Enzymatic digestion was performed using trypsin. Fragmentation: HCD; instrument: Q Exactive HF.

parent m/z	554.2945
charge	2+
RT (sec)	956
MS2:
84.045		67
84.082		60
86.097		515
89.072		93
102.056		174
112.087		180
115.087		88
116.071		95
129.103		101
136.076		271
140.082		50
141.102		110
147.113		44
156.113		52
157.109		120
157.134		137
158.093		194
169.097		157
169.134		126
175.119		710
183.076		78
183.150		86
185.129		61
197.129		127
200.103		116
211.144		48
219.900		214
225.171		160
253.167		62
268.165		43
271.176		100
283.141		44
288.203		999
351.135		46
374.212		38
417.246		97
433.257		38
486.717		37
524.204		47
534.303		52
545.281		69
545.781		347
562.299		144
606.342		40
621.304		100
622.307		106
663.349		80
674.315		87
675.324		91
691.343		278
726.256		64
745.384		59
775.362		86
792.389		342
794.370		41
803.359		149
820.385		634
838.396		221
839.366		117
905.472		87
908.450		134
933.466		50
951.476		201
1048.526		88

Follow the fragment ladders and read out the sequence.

For the precursor at m/z 554.2945 in charge state 2+, the neutral mass is 1106.574 Da.

Stepping through the y ions from the C-terminus, beginning from water plus a proton (19.018):
y1 175.119: +156.101 = R
y2 288.203: +113.084 = L/I
y3 417.246: +129.043 = E
y(n) 838.396: +421.150 = an unassigned stretch
y(n) 951.476: +113.080 = L/I
Whole peptide (MH+) minus the last y ion: 156.11 = R

From the N-terminus, the b series, with one proton (1.007) as its origin:
b(n) 433.257: +432.250 = an unassigned stretch
b(n) 562.299: +129.042 = E
b(n) 691.343: +129.044 = E
b(n) 820.385: +129.042 = E
b(n) 933.466: +113.081 = L/I
Between the last b ion and the whole peptide (MH+ - H2O): 156.11 = R

Across the two ladders, b 433.257 to the complement of y 838.396: 163.06 = Y

Matched to RLYEEEIR, 1106.572 Da calc. The mass differences alone cannot distinguish L from I.

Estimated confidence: 99%
Fragment annotation:
  288.203 y2
  175.119 y1
  820.385 b6
  86.097 immonium L/I
  545.781 precursor-NH3^2
  792.389 a6
  691.343 b5
  136.076 immonium Y
  838.396 y6
  951.476 y7
  158.093 y1-NH3
  112.087 immonium R-NH3
  102.056 immonium E
  803.359 b6-NH3
  562.299 b4
  157.109 y1-H2O
  271.176 y2-NH3
  417.246 y3
  905.472 a7
  674.315 b5-NH3
  663.349 a5
  84.045 immonium E-H2O
  253.167 b2-NH3
  534.303 a4
  933.466 b7
  433.257 b3